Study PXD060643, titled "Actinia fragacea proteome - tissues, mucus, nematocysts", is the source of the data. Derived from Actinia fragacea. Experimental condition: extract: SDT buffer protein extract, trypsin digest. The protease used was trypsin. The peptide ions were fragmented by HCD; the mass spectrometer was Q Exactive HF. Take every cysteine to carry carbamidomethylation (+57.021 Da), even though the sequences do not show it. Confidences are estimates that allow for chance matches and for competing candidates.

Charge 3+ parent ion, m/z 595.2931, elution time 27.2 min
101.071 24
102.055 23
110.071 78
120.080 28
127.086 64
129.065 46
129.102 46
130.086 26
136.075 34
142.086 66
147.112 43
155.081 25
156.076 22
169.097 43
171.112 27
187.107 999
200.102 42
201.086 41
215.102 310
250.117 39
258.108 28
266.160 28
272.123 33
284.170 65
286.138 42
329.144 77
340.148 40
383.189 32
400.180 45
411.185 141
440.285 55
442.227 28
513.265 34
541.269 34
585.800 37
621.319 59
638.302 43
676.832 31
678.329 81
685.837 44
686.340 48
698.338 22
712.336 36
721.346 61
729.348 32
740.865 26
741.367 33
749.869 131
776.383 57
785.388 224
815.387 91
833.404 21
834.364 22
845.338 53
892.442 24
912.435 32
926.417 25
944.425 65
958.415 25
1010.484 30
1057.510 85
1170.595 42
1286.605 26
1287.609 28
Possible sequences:
1. DVAGAEALLEHHQEHK | 0.99
Modified residues: none
Mass error: -4.2 ppm
Explained intensity: 73%
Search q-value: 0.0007
Fragment matches:
101.071 24 immonium Q
102.055 23 immonium E
110.071 78 immonium H
120.080 28 unknown
127.086 64 unknown
129.065 46 AG internal
129.102 46 y1-H2O
130.086 26 y1-NH3
136.075 34 unknown
142.086 66 unknown
147.112 43 y1
155.081 25 unknown
156.076 22 unknown
169.097 43 unknown
171.112 27 VA internal
187.107 999 a2
200.102 42 AGA internal
201.086 41 AE internal
215.102 310 b2
250.117 39 unknown
258.108 28 QE internal
266.160 28 y2-H2O
272.123 33 AEA internal
284.170 65 y2
286.138 42 b3
329.144 77 AGAE internal
340.148 40 unknown
383.189 32 unknown
400.180 45 unknown
411.185 141 unknown
440.285 55 unknown
442.227 28 unknown
513.265 34 unknown
541.269 34 y4
585.800 37 y9²⁺
621.319 59 y10²⁺
638.302 43 unknown
676.832 31 y11-H2O²⁺
678.329 81 y5
685.837 44 y11²⁺
686.340 48 y11²⁺ 13C
698.338 22 unknown
712.336 36 unknown
721.346 61 unknown
729.348 32 unknown
740.865 26 y13-H2O²⁺
741.367 33 y13-H2O²⁺ 13C
749.869 131 y13²⁺
776.383 57 y14-H2O²⁺
785.388 224 y14²⁺
815.387 91 y6
833.404 21 unknown
834.364 22 unknown
845.338 53 unknown
892.442 24 unknown
912.435 32 unknown
926.417 25 y7-H2O
944.425 65 y7
958.415 25 unknown
1010.484 30 unknown
1057.510 85 y8
1170.595 42 y9
1286.605 26 unknown
1287.609 28 unknown